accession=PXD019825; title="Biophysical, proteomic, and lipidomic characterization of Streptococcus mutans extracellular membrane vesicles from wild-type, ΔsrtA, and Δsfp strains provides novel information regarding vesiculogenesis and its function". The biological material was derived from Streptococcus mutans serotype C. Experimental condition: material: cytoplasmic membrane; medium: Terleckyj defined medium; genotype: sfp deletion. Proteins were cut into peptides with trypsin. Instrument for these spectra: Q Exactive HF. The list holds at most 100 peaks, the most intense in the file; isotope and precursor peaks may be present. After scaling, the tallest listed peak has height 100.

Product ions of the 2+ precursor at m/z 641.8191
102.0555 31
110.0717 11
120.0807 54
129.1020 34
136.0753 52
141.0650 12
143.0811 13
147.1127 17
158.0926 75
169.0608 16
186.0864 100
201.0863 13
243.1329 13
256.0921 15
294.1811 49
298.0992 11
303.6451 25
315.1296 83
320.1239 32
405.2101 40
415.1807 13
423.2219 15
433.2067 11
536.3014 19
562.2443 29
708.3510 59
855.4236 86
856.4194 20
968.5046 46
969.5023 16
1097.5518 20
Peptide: NAEIFGDIEFK
Conf.: near certain
Close rivals: none in contention
Mods: none; Molecular formula: C59H87N13O19; Theoretical neutral mass: 1281.6241 Da; Share of listed intensity explained: 85%; Backbone bonds with an ion: 8 of 10; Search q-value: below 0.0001; Observed mass: 1281.624 Da; Residues whose order the peaks leave open: N1-A2, G6-D7
Fragment ions: 147.1127 = y1+, 294.1811 = y2+, 423.2219 = y3+, 536.3014 = y4+, 708.3510 = y6+, 855.4236 = y7+, 968.5046 = y8+, 1097.5518 = y9+, 186.0864 = b2+, 315.1296 = b3+, 129.1020 = y1-H2O+, 405.2101 = y3-H2O+, 169.0608 = b2-NH3+, 298.0992 = b3-NH3+, 158.0926 = a2+, 201.0863 = int(AE), 243.1329 = int(EI), 320.1239 = int(FGD), 415.1807 = int(GDIE), 433.2067 = int(IFGD), 102.0555 = immonium E, 120.0807 = immonium F, 856.4194 = y7+ M+1, 969.5023 = y8+ M+1